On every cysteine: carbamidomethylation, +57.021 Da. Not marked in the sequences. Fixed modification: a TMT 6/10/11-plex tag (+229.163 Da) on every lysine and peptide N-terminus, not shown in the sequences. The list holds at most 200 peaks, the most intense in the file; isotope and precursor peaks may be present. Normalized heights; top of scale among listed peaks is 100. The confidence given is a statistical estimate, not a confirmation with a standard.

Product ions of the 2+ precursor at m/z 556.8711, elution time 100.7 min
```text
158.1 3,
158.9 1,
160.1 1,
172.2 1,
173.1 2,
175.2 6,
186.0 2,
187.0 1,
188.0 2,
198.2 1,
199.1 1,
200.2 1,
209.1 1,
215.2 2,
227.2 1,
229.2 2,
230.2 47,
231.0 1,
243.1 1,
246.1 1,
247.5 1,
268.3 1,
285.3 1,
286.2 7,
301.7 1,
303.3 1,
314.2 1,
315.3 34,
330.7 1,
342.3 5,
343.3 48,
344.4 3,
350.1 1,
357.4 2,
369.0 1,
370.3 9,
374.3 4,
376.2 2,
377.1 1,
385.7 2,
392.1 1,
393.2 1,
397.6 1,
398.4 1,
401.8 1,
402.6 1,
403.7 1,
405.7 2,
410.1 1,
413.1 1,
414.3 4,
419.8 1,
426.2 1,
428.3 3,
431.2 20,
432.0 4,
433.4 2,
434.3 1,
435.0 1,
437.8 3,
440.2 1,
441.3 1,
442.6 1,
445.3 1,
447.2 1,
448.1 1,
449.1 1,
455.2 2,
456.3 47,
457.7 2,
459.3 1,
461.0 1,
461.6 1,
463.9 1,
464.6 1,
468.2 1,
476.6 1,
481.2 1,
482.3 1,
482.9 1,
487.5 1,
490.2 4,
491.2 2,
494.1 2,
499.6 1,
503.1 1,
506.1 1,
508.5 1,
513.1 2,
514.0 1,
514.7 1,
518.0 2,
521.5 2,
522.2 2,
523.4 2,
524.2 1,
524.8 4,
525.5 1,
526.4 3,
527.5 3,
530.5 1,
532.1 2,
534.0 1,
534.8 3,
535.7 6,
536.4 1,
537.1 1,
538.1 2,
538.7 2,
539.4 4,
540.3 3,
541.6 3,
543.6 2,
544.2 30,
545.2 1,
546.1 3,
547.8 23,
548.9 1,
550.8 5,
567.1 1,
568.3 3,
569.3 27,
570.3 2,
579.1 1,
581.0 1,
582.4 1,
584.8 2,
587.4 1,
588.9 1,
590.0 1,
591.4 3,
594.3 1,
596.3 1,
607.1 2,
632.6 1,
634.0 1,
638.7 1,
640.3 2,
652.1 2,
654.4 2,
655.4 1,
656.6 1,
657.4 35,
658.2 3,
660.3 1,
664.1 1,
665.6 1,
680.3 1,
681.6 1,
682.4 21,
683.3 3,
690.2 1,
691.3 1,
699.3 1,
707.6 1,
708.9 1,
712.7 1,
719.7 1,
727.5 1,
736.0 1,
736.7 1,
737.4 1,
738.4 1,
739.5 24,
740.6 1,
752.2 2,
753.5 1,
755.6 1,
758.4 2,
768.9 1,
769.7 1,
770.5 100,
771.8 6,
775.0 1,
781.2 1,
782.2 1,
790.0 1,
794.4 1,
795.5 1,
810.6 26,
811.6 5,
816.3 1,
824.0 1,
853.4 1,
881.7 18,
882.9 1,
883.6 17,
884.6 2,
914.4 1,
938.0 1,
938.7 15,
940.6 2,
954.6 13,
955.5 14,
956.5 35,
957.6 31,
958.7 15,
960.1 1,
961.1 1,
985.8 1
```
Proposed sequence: IIIIGAAGR, 0.99
Modified residues: only the fixed ones
Source protein: Cobalamin synthesis protein P47K (PAPYR_6463, A0ABQ8UME8)
Observed mass: 1111.728 Da
Order not fixed by the main ion series: none
Annotation:
- 158.1: y1-NH3
- 175.2: y1
- 286.2: y3-NH3
- 315.3: a1
- 343.3: b1
- 374.3: y4
- 385.7: y8++
- 428.3: a2
- 431.2: y5
- 432.0: y5 M+1
- 456.3: b2
- 544.2: y6
- 545.2: y6 M+1
- 547.8: precursor-H2O++
- 569.3: b3
- 570.3: b3 M+1
- 657.4: y7
- 658.2: y7 M+1
- 682.4: b4
- 683.3: b4 M+1
- 739.5: b5
- 740.6: b5 M+1
- 770.5: y8
- 810.6: b6
- 811.6: b6 M+1
- 881.7: b7
- 938.7: b8

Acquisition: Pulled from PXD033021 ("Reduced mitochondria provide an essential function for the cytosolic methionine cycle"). This sample is of Paratrimastix pyriformis origin. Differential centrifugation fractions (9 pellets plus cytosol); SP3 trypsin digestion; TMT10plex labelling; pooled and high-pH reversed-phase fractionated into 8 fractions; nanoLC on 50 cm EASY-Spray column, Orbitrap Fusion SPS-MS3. The protein sample was treated with trypsin for digestion. Note that the data were acquired on Orbitrap Fusion with CID fragmentation. The fragment scans are low resolution (about ±0.5 m/z).